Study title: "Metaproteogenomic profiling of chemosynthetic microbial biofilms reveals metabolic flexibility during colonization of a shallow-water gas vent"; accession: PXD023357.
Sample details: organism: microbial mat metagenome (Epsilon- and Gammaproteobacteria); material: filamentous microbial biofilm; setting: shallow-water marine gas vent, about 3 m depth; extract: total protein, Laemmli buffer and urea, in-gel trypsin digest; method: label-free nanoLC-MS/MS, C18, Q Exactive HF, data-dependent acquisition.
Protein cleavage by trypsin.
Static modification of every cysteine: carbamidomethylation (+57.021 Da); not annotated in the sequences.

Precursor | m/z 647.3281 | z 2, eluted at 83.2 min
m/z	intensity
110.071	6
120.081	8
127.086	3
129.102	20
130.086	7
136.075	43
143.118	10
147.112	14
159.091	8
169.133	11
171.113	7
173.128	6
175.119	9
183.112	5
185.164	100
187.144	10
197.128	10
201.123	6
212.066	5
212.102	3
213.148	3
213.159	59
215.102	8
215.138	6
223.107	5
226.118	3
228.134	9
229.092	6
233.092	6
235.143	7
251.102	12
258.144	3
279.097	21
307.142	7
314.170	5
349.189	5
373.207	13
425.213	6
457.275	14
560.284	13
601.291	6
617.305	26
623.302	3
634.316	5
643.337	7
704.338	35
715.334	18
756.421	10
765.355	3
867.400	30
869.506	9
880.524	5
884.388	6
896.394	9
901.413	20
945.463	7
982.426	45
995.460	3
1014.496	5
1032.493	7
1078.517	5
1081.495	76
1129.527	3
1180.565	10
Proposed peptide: IVVDYSGPNMAK
P(correct): 0.99
Mods: none | Chemical formula: C57H92N14O18S | Monoisotopic mass: 1292.6435 Da | Explained intensity: 65% | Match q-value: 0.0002 | Order not shown by the fragments: P8-N9, M10-A11
Annotated peaks: 185.164 = a2, 1081.495 = y10, 213.159 = b2, 982.426 = y9, 136.075 = imm Y, 704.338 = y7, 867.400 = y8, 617.305 = y6, 279.097 = int(DY), 129.102 = y1-H2O, 147.112 = y1, 560.284 = y5, 251.102 = int(YS), 1180.565 = y11, 215.102 = int(VD), 945.463 = b9, 130.086 = y1-NH3, 201.123 = y2-NH3, 233.092 = int(YS-H2O), 223.107 = int(YS-CO), 349.189 = y3, 314.170 = int(VVD), 1129.527 = b11-H2O, 212.102 = int(PN)